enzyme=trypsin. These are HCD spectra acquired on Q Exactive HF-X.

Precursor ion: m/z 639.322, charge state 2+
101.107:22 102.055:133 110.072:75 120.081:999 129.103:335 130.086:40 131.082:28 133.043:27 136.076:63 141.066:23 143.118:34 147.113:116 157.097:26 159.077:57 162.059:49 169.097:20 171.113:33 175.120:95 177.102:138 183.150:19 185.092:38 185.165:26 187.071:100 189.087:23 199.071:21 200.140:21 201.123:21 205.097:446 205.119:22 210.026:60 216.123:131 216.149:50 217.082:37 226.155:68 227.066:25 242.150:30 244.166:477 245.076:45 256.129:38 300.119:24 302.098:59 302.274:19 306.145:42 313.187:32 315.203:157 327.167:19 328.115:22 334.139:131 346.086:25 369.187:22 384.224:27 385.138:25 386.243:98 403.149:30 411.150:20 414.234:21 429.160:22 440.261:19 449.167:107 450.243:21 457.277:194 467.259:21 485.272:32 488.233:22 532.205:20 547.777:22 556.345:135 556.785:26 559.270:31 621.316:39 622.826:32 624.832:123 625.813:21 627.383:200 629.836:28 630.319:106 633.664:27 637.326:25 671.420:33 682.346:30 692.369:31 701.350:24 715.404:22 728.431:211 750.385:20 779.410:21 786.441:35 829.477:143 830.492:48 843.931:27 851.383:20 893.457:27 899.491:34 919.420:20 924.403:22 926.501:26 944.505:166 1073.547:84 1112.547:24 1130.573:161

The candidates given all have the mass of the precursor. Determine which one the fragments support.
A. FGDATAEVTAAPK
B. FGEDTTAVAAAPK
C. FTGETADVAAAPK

B
Per candidate, the matched b and y ions number 9 for A, 15 for B and 8 for C.

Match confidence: high, 99%
Interpreted peaks: 120.08 imm. F | 244.17 y2+ | 205.10 b2+ | 129.10 y1-H2O+ | 728.43 y8+ | 627.38 y7+ | 457.28 y5+ | 944.51 y10+ | 1130.57 y12+ | 315.20 y3+ | 829.48 y9+ | 177.10 a2+ | 556.35 y6+ | 102.06 imm. E | 334.14 b3+ | 147.11 y1+ | 449.17 b4+ | 630.32 precursor-H2O++ | 187.07 int GE | 386.24 y4+ | 1073.55 y11+ | 226.16 y2-H2O+ | 302.10 int GED | 159.08 int GE-CO | 245.08 int ED | 306.15 a3+ | 130.09 y1-NH3+ | 217.08 int DT | 143.12 int AV-CO | 171.11 int AV | 313.19 int AVAA | 403.15 int GEDT | 242.15 int AVA | 926.50 y10-H2O+ | 556.79 y12-H2O++ | 227.07 int ED-H2O | 189.09 int DT-CO | 101.11 imm. K | 199.07 int DT-H2O | 532.21 b5-H2O+ | 169.10 int AP